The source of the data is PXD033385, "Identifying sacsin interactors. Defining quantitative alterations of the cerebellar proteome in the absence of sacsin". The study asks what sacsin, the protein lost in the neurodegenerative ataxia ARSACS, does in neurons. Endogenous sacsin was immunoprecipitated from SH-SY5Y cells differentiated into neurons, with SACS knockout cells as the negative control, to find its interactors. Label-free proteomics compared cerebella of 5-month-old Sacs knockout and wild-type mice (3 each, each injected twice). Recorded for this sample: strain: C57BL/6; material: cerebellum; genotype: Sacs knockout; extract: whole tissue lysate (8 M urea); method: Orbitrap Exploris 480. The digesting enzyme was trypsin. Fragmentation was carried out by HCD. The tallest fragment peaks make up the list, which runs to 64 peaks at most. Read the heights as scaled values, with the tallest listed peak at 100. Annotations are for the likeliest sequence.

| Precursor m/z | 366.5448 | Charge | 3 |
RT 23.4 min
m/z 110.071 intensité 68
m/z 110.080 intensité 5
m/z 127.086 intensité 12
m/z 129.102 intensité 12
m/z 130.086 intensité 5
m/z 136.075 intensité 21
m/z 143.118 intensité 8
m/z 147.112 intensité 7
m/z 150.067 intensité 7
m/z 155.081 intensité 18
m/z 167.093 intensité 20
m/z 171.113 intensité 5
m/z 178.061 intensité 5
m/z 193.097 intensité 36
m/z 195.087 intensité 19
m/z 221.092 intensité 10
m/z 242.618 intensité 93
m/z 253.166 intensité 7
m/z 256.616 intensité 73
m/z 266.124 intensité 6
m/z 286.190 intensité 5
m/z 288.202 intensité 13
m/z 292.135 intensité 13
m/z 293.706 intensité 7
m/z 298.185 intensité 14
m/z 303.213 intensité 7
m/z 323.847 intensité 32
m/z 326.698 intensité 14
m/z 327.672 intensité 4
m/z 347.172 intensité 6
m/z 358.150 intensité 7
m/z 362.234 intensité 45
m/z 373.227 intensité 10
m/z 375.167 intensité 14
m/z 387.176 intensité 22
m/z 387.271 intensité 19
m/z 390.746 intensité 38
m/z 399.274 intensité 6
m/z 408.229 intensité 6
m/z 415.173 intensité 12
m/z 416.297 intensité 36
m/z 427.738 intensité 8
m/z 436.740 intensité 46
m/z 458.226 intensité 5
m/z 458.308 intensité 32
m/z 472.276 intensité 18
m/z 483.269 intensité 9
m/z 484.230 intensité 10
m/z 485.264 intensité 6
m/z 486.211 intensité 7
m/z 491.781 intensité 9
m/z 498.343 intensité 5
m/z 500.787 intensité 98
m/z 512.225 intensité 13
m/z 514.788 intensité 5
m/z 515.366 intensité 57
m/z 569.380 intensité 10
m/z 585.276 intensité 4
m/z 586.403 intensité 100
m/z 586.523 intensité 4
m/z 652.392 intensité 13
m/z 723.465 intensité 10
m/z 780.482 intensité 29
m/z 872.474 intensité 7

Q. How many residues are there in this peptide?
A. 10 residues long.

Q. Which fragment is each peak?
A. y1 147.112 | y2 303.213 | y3 416.297 | y4 515.366 | y5 586.403 | y5++ 293.706 | y6 723.465 | y6++ 362.234 | y7 780.482 | y7++ 390.746 | y8++ 472.276 | y9++ 500.787 | b2 155.081 | b4 375.167 | b5 512.225 | b5++ 256.616 | b6++ 292.135 | y1-H2O 129.102 | y1-NH3 130.086 | y2-NH3 286.190 | y3-NH3 399.274 | y4-NH3 498.343 | y5-NH3 569.380 | a2 127.086 | a4 347.172 | a5 484.230 | int(AV-CO) 143.118 | int(GH-CO) 167.093 | int(AV) 171.113 | int(GY-CO) 193.097 | int(GH) 195.087 | int(GY) 221.092 | int(GHA) 266.124 | int(YGH) 358.150 | int(GYGH) 415.173 | imm H 110.071 | imm Y 136.075

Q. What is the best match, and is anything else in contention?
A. PGYGHAVLRK - 99%

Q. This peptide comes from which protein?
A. Citrate synthase, mitochondrial (CS, O75390, Homo sapiens), residues 343 to 352; number of other genes with the same peptide: 2.

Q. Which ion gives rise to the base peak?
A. The ion y5 accounts for m/z 586.403: the last 5 residues (AVLRK), charge 1+.

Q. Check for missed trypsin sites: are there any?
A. Cleavage did not occur after R9; the total is 1.

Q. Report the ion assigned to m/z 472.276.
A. m/z 472.276 is y8++: the last 8 residues (YGHAVLRK), charge 2+.